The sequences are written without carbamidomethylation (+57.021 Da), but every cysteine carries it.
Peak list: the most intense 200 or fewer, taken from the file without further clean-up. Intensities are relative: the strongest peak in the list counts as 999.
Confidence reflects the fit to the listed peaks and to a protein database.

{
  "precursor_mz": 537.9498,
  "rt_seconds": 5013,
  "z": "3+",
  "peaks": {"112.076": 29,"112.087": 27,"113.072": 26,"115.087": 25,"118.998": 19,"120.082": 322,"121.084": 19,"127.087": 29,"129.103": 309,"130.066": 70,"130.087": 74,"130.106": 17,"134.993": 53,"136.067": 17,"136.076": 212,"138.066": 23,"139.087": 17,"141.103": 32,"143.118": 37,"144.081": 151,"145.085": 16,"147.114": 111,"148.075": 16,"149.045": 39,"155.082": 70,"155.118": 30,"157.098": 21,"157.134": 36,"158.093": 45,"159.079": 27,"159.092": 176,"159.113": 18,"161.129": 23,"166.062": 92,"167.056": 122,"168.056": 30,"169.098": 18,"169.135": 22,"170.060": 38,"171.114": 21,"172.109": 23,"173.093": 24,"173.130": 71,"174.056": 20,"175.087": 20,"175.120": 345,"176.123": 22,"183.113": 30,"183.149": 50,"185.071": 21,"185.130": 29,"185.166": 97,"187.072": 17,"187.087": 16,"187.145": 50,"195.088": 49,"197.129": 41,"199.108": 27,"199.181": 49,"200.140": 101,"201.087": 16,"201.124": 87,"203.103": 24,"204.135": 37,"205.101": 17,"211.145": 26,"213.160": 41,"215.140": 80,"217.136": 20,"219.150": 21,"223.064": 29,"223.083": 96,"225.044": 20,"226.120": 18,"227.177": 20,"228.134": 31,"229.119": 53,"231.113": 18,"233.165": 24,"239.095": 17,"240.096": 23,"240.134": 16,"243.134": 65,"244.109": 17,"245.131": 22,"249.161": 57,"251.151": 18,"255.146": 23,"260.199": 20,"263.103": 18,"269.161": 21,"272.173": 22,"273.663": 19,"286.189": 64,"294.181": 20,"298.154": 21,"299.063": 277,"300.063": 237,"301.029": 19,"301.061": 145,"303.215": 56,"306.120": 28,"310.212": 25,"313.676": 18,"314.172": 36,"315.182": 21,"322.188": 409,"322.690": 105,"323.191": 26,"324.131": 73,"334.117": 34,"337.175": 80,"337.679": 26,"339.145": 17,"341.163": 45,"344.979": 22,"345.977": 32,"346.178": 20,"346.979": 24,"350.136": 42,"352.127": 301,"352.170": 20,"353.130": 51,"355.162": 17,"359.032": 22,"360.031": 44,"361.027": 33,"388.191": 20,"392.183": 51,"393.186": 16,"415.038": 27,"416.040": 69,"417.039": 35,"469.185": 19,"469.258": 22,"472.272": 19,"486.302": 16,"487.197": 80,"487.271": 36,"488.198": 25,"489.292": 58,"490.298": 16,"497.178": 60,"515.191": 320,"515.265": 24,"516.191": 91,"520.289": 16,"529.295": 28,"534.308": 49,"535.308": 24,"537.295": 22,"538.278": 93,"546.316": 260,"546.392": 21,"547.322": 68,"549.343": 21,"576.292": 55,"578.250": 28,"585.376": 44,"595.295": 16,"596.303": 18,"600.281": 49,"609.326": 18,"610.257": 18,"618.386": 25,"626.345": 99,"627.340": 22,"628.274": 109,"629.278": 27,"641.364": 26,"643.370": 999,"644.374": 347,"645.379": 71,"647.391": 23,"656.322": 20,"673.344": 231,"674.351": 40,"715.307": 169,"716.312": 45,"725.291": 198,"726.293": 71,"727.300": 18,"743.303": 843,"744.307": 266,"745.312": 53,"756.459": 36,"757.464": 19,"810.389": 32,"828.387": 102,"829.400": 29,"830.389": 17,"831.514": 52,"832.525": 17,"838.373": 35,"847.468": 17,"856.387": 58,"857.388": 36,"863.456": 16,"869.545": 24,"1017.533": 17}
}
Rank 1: (fo)-HGEYLDLLPGWKR (90%)
Mods: formylation on the N-terminus; Chemical formula: C75H110N20O20; Precursor error: +4.4 ppm; Backbone bonds with an ion: 12 of 12; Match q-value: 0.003; From protein: Hydroxylamine oxidoreductase (hao, Q1PX48); Position in protein: 495-507
Peak annotations:
m/z 175.120: y1
m/z 303.215: y2
m/z 489.292: y3
m/z 546.316: y4
m/z 273.663: y4^2+
m/z 643.370: y5
m/z 322.188: y5^2+
m/z 756.459: y6
m/z 869.545: y7
m/z 166.062: b1
m/z 223.083: b2
m/z 352.127: b3
m/z 515.191: b4
m/z 628.274: b5
m/z 743.303: b6
m/z 856.387: b7
m/z 158.093: y1-NH3
m/z 286.189: y2-NH3
m/z 472.272: y3-NH3
m/z 529.295: y4-NH3
m/z 626.345: y5-NH3
m/z 313.676: y5-NH3^2+
m/z 334.117: b3-H2O
m/z 497.178: b4-H2O
m/z 725.291: b6-H2O
m/z 838.373: b7-H2O
m/z 138.066: a1
m/z 195.088: a2
m/z 324.131: a3
m/z 487.197: a4
m/z 600.281: a5
m/z 715.307: a6
m/z 828.387: a7
m/z 127.087: internal PG-CO
m/z 155.082: internal PG
m/z 159.079: internal GE-CO
m/z 183.149: internal LP-CO
m/z 187.072: internal GE
m/z 199.181: internal LL-CO
m/z 201.124: internal LD-CO
m/z 211.145: internal LP
m/z 227.177: internal LL
m/z 229.119: internal LD
m/z 244.109: internal GW
m/z 315.182: internal WK
m/z 341.163: internal PGW
m/z 350.136: internal GEY
m/z 392.183: internal YLD
m/z 469.258: internal PGWK
m/z 112.087: imm. R-NH3
m/z 136.076: imm. Y
m/z 159.092: imm. W
m/z 176.123: y1 isotope
m/z 322.690: y5^2+ isotope
m/z 323.191: y5^2+ 2nd isotope
m/z 353.130: b3 isotope
m/z 393.186: internal YLD isotope
m/z 488.198: a4 isotope
m/z 490.298: y3 isotope
m/z 516.191: b4 isotope
m/z 547.322: y4 isotope
m/z 629.278: b5 isotope
m/z 644.374: y5 isotope
m/z 645.379: y5 2nd isotope
m/z 716.312: a6 isotope
m/z 726.293: b6-H2O isotope
m/z 727.300: b6-H2O 2nd isotope
m/z 744.307: b6 isotope
m/z 745.312: b6 2nd isotope
m/z 757.464: y6 isotope
m/z 857.388: b7 isotope

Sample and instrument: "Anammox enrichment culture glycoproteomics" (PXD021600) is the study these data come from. Organisms in this study: Candidatus Kuenenia stuttgartensis and Candidatus Brocadia sapporoensis. Protease: trypsin. Data were collected with HCD fragmentation on Q Exactive.